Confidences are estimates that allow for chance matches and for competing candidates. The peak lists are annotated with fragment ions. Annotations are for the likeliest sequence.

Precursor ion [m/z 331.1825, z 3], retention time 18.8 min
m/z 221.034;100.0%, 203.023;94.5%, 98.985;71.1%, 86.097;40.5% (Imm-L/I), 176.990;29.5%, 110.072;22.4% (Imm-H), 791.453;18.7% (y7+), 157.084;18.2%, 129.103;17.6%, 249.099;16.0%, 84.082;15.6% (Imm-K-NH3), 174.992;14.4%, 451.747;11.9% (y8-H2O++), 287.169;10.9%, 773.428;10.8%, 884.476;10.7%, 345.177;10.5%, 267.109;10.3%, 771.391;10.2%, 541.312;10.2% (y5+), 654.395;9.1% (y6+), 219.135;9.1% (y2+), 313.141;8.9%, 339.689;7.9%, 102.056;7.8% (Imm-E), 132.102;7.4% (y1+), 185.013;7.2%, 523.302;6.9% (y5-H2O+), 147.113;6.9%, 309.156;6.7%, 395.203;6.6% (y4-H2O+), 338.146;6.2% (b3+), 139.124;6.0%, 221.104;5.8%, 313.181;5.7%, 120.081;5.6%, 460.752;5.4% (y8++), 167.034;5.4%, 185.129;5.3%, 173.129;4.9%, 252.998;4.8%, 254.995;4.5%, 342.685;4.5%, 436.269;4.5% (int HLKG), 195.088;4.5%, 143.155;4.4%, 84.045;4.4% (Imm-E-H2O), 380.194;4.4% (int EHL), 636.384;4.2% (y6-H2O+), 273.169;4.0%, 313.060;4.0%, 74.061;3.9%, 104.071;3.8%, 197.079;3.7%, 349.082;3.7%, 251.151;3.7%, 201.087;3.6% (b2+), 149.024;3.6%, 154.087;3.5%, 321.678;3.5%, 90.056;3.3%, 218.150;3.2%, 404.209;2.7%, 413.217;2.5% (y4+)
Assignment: AEHLKGHSI
Estimated probability: 99%
Next best: nothing close
Calculated monoisotopic mass: 990.5247 Da; Mass error: +1.0 ppm; Cleavages seen: 7 of 8; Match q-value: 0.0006; Residues whose order the peaks leave open: G6-H7

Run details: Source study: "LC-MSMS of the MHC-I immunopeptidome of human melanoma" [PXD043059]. Sample organism: Homo sapiens. Conditions of this sample: extract: MHC class I immunoprecipitated peptides. Enzyme: none (no digestion step). MS used: orbitrap.